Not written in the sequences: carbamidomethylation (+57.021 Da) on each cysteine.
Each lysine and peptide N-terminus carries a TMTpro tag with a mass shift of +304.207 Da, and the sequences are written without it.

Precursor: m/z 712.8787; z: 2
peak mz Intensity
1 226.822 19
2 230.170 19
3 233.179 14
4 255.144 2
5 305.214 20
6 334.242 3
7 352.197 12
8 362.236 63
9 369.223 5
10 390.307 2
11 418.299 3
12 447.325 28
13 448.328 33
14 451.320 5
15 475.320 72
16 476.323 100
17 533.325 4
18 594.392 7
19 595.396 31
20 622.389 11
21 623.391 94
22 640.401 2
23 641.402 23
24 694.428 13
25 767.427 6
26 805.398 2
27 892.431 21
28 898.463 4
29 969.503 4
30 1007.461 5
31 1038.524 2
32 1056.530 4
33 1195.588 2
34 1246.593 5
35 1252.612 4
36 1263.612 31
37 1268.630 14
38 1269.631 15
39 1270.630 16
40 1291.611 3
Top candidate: LDSFMASPPR
Conf.: very likely, 90%
Modifications: only the fixed ones | Formula: C57[13C]7H102N14[15N]2O18S | Precursor mass error: -1.8 ppm | Cleavages seen: 7 of 9 | Species: Bdellovibrio bacteriovorus | Neutral mass: 1423.743 Da | Order not shown by the fragments: P8-R10
Ion assignments: y3 +PPR = 369.223, y7 = 805.398, y8 +S = 892.431, y9 +D = 1007.461, b1 +L = 418.299, b2 +D = 533.325, b4 +SF = 767.427, b5 +M = 898.463, b6 +A = 969.503, b7 +S = 1056.530, y2-NH3 = 255.144, y3-NH3 = 352.197, b7-H2O = 1038.524, a1 = 390.307, tag ion = 305.214

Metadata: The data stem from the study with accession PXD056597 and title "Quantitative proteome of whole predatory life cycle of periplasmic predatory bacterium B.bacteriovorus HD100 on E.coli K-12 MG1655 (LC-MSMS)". Organism: Bdellovibrio bacteriovorus HD100. Sample conditions: strain: HD100 and K-12 MG1655; material: cell pellet; genotype: wild type; medium: Ca/HEPES buffer. The sample was digested using trypsin. Source instrument: Orbitrap Fusion Lumos.